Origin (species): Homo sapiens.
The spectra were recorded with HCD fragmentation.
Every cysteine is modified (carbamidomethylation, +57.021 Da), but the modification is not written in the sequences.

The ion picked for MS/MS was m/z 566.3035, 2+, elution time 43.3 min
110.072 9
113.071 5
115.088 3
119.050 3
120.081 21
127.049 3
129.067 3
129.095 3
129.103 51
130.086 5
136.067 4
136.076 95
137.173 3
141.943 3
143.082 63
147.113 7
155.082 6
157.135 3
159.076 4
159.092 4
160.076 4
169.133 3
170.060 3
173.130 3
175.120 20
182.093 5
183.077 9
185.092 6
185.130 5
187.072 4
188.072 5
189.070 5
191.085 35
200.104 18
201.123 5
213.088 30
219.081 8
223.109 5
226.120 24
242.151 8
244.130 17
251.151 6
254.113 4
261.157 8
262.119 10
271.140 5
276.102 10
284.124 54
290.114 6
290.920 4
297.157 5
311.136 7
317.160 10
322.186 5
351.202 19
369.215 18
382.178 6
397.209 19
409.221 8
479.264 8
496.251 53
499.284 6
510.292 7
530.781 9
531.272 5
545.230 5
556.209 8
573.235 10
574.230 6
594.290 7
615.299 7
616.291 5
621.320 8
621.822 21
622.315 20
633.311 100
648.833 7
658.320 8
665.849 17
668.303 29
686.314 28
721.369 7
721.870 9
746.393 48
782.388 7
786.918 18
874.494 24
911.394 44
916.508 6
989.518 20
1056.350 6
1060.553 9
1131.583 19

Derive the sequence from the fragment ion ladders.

The 2+ precursor ion, m/z 566.3035, has neutral mass 1130.592 Da.

y ladder from the C-terminus, baseline water + proton = 19.018:
y1 175.120: +156.102 = R
y2 322.186: +147.066 = F
y3 409.221: +87.035 = S
y4 496.251: +87.030 = S
y5 633.311: +137.060 = H
y6 746.393: +113.082 = L/I
y7 874.494: +128.101 = K
y8 989.518: +115.024 = D
y9 1060.553: +71.035 = A
From the last y ion up to MH+: 71.05 = A

b series, read from the N-terminus, beginning at a proton (1.007):
b2 143.082: +142.075 = tentatively A + A
b ion 499.284: +356.202 = an open gap

The matching sequence is AADKIHSSFR, which has a calculated mass of 1130.583 Da. The mass differences alone cannot distinguish L from I.

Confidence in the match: 0.99
Peak annotations:
- 175.120: y1
- 322.186: y2
- 409.221: y3
- 496.251: y4
- 633.311: y5
- 317.160: y5++
- 746.393: y6
- 874.494: y7
- 989.518: y8
- 1060.553: y9
- 530.781: y9++
- 143.082: b2
- 499.284: b5
- 615.299: y5-H2O
- 616.291: y5-NH3
- 115.088: a2
- 110.072: Imm-H
- 120.081: Imm-F